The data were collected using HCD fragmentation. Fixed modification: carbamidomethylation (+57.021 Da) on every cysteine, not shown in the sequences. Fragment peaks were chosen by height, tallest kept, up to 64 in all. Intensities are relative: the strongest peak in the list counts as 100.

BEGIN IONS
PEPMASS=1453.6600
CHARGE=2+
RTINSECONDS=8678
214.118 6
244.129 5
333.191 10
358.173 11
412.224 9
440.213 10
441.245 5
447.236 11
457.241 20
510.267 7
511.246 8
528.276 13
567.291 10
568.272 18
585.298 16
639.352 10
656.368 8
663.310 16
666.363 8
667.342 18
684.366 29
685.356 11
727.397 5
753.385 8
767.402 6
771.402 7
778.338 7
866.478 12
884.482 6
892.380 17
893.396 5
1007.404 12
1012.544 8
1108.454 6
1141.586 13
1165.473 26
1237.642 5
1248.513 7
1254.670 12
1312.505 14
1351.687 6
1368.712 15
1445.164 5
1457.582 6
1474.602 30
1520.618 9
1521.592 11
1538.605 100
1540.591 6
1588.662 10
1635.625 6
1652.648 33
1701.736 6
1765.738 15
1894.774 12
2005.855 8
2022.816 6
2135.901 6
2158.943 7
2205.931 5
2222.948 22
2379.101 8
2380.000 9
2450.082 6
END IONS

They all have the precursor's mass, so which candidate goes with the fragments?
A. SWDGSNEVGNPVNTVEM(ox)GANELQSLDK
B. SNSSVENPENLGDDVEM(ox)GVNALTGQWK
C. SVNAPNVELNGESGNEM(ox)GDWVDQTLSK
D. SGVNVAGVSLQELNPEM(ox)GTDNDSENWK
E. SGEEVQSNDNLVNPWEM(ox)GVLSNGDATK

Answer: D (SGVNVAGVSLQELNPEM(ox)GTDNDSENWK). b and y ions that find a matching peak: 0 for A, 1 for B, 0 for C, 29 for D and 0 for E.

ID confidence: almost certain, 99%
What each peak is: 214.118 int. VN; 244.129 b(3); 333.191 y(2); 358.173 b(4); 440.213 b(5)-NH3; 447.236 y(3); 457.241 b(5); 510.267 b(6)-H2O; 511.246 b(6)-NH3; 528.276 b(6); 567.291 b(7)-H2O; 568.272 b(7)-NH3; 585.298 b(7); 656.368 a(8); 663.310 y(5); 666.363 b(8)-H2O; 667.342 b(8)-NH3; 684.366 b(8); 753.385 b(9)-H2O; 771.402 b(9); 778.338 y(6); 866.478 b(10)-H2O; 884.482 b(10); 892.380 y(7); 1007.404 y(8); 1012.544 b(11); 1108.454 y(9); 1141.586 b(12); 1165.473 y(10); 1237.642 b(13)-NH3; 1248.513 y(11)-CH4SO; 1254.670 b(13); 1312.505 y(11); 1351.687 b(14)-NH3; 1368.712 b(14); 1474.602 y(13)-CH4SO; 1521.592 y(13)-NH3; 1538.605 y(13); 1635.625 y(14)-NH3; 1652.648 y(14); 1701.736 y(15)-CH4SO; 1765.738 y(15); 1894.774 y(16); 2022.816 y(17); 2135.901 y(18); 2158.943 y(19)-CH4SO; 2205.931 y(19)-NH3; 2222.948 y(19); 2450.082 y(22)